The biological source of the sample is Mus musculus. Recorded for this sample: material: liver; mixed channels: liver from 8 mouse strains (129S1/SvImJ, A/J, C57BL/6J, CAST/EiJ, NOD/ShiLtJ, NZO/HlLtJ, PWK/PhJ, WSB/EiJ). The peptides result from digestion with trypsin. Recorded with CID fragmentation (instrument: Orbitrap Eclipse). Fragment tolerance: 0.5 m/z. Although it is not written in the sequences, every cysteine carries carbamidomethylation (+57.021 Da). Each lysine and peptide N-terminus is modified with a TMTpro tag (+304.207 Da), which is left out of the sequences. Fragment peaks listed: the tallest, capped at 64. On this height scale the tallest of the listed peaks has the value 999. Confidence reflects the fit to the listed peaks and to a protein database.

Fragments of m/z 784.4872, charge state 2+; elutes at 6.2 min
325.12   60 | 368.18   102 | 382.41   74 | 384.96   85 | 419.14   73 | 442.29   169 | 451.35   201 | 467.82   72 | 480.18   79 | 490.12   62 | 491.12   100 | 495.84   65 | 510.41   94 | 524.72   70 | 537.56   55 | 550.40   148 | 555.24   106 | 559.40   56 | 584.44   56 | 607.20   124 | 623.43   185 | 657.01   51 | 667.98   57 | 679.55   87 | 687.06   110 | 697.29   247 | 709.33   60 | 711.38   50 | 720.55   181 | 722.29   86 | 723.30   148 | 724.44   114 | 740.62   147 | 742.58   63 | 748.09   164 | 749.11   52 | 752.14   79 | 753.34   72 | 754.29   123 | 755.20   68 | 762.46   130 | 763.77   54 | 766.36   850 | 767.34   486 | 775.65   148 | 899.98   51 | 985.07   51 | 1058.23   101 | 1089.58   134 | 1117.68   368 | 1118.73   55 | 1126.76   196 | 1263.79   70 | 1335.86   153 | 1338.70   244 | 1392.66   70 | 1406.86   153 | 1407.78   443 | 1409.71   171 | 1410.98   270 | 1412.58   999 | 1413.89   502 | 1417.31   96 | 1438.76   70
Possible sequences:
  HVRPSHVK, fairly high
Formula: C58[13C]14H120N18[15N]4O16; Calculated monoisotopic mass: 1566.9604 Da; Mass error: -0.3 ppm; Matched intensity: 14%; Source protein: Pyrethroid hydrolase Ces2a (Ces2a, Q8QZR3); Protein's organism: Mus musculus; Precursor neutral mass: 1566.960 Da; Residues whose order the peaks leave open: V2-H6
Peak identities:
- 1117.68: b7
- 451.35: y1
- 1126.76: y7
- 442.29: b1
- 550.40: y2
- 775.65: precursor-H2O^2+
- 679.55: b3-H2O
- 559.40: b7^2+
- 1118.73: b7 isotope